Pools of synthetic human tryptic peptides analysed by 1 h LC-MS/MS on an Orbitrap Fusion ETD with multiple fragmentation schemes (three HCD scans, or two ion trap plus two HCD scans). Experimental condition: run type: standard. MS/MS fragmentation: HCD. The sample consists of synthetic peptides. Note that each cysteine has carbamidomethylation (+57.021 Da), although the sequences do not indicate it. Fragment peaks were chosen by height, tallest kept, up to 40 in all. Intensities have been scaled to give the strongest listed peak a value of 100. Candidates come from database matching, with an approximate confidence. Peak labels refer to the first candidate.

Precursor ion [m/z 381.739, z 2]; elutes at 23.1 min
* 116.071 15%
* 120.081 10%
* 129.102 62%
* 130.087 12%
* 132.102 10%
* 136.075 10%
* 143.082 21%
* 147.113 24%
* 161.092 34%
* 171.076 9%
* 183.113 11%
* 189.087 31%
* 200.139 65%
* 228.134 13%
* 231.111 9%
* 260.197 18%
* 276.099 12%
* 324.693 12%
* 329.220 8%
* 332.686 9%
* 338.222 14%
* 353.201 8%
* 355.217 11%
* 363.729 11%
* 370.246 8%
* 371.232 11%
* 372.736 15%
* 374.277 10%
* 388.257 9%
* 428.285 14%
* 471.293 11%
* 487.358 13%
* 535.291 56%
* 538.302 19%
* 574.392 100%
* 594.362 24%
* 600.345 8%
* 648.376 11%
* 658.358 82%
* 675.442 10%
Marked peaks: 147.113 is y1 +K | 374.277 is y3 +KV | 487.358 is y4 +L | 574.392 is y5 +S | 675.442 is y6 +T | 338.222 is y6^2+ | 189.087 is b2 +ST | 129.102 is y1-H2O | 130.087 is y1-NH3 | 329.220 is y6-H2O^2+ | 171.076 is b2-H2O | 161.092 is a2 | 372.736 is parent-H2O^2+ | 428.285 is int SLKV
ID: STSLKVK, 0.99
PTMs: none
Calculated mass: 761.4647 Da
Order not shown by the fragments: K5-V6